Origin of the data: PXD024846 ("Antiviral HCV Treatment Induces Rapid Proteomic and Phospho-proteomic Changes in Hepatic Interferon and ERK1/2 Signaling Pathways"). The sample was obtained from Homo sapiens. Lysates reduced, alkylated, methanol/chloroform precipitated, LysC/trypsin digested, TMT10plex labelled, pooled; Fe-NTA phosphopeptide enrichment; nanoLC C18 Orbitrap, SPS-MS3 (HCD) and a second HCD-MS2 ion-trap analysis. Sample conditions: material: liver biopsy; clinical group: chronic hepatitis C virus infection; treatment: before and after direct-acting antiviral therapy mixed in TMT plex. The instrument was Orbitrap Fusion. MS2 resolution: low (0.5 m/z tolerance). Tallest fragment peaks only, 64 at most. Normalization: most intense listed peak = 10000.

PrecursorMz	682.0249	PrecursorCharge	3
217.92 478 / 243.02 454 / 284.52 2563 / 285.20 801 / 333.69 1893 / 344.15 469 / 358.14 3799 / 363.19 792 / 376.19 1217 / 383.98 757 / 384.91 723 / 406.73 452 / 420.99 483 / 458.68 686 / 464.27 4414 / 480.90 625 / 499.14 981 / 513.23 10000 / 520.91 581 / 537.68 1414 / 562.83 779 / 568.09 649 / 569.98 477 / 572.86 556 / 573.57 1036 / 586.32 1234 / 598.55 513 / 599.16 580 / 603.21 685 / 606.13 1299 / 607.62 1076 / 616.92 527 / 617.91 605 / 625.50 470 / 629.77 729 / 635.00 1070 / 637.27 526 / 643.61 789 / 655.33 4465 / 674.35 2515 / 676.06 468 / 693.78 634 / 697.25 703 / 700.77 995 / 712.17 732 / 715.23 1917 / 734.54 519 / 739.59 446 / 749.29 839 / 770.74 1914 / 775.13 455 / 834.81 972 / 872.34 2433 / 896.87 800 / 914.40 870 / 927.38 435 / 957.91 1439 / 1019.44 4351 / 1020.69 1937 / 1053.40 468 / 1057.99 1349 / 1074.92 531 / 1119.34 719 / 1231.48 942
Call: (+229.16)-IRS(+79.97)FPDFPTPGVVFR
Chance of being right: 99%
Calculated mass: 2043.0546 Da | Measured neutral mass: 2043.053 Da | Residues the ladder does not order: I1-R2, P5-D6, P10-V12, V13-R15
Peak assignments:
513.23 → b(6)^2+
464.27 → b(6)-H3PO4^2+
1019.44 → y(9)
358.14 → b(4)-H3PO4^2+
284.52 → b(3)-H3PO4^2+
674.35 → y(6)
872.34 → y(8)
715.23 → b(4)-H3PO4
333.69 → b(3)^2+
537.68 → b(7)-H3PO4^2+
586.32 → b(8)-H3PO4^2+
635.00 → b(8)^2+
499.14 → b(2)
1231.48 → y(11)
420.99 → y(3)
406.73 → b(5)-H3PO4^2+
927.38 → b(6)-H3PO4